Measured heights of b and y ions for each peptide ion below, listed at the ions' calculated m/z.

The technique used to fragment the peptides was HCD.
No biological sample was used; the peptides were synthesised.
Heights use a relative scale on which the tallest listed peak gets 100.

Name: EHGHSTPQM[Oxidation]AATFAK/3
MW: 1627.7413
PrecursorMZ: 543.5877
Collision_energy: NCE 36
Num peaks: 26
147.113 71 y1
218.150 80 y2
231.098 6 b4(2+)
267.109 52 b2
274.614 8 b5(2+)
324.130 28 b3
325.138 12 b6(2+)
365.218 54 y3
373.664 9 b7(2+)
437.694 29 b8(2+)
442.221 4 y8(2+)
461.189 46 b4
466.266 57 y4
490.747 59 y9(2+)
511.211 15 b9(2+)
537.303 57 y5
546.730 13 b10(2+)
548.221 26 b5
582.249 6 b11(2+)
608.340 100 y6
649.269 48 b6
746.322 9 b7
755.376 60 y7
874.380 11 b8
883.434 14 y8
980.487 19 y9

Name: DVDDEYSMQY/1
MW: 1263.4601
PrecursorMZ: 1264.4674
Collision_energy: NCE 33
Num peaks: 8
182.081 9 y1
215.103 91 b2
310.140 36 y2
330.130 74 b3
445.157 100 b4
574.199 88 b5
737.262 18 b6
824.294 16 b7

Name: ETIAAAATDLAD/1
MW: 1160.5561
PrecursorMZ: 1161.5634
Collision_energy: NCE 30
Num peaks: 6
344.182 42 b3
415.219 96 b4
486.256 100 b5
557.293 100 b6
628.330 66 b7
844.405 52 b9

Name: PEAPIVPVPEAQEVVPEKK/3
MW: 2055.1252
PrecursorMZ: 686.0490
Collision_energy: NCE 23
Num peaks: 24
147.113 3 y1
227.103 39 b2
275.208 8 y2
298.140 57 b3
478.774 3 y8(2+)
501.303 19 y4
508.277 7 b5
600.372 4 y5
607.345 62 b6
627.340 80 y11(2+)
699.440 7 y6
704.398 4 b7
725.401 55 y13(2+)
774.935 12 y14(2+)
803.466 34 b8
828.483 4 y7
831.477 3 y15(2+)
880.004 100 y16(2+)
915.522 62 y17(2+)
956.541 3 y8
980.044 8 y18(2+)
1027.578 3 y9
1253.674 28 y11
1449.795 3 y13

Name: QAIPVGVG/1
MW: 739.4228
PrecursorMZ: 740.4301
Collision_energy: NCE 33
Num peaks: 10
175.108 2 y2
200.103 21 b2
232.129 6 y3
313.187 34 b3
331.198 6 y4
410.240 6 b4
428.250 100 y5
541.334 6 y6
566.330 2 b6
665.398 2 b7

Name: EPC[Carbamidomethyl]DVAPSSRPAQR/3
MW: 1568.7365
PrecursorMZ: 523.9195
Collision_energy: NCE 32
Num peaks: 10
175.119 4 y1
227.103 2 b2
387.133 1 b3
401.220 3 y7(2+)
449.746 72 y8(2+)
471.267 5 y4
485.265 100 y9(2+)
534.799 52 y10(2+)
592.313 50 y11(2+)
672.328 43 y12(2+)

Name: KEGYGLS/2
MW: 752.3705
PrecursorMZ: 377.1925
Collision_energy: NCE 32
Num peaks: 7
106.050 100 y1
219.134 3 y2
258.145 19 b2
315.166 16 b3
478.230 6 b4
535.251 33 b5
648.335 12 b6

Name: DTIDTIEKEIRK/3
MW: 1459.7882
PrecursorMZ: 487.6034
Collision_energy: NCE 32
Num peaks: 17
147.113 2 y1
217.082 24 b2
303.214 4 y2
330.166 13 b3
337.221 4 y5(2+)
401.743 5 y6(2+)
416.298 13 y3
458.285 15 y7(2+)
508.809 39 y8(2+)
545.341 22 y4
566.322 100 y9(2+)
622.864 82 y10(2+)
673.436 24 y5
802.478 42 y6
915.562 13 y7
1016.610 7 y8
1131.637 7 y9

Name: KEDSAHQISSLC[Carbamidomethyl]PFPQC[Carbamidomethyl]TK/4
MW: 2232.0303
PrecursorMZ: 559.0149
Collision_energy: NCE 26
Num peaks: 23
147.113 1 y1
317.155 7 y5(2+)
398.683 2 b7(2+)
408.191 5 y3
439.215 11 y7(2+)
452.879 3 b12(3+)
455.225 4 b8(2+)
485.230 2 b13(3+)
498.741 4 b9(2+)
519.231 3 y8(2+)
534.252 3 b14(3+)
536.250 3 y4
542.257 17 b10(2+)
598.799 31 b11(2+)
633.302 100 y5
668.300 2 b6
678.814 47 b12(2+)
727.341 2 b13(2+)
780.371 3 y6
800.875 1 b14(2+)
877.424 25 y7
909.442 2 b8
1196.591 2 b11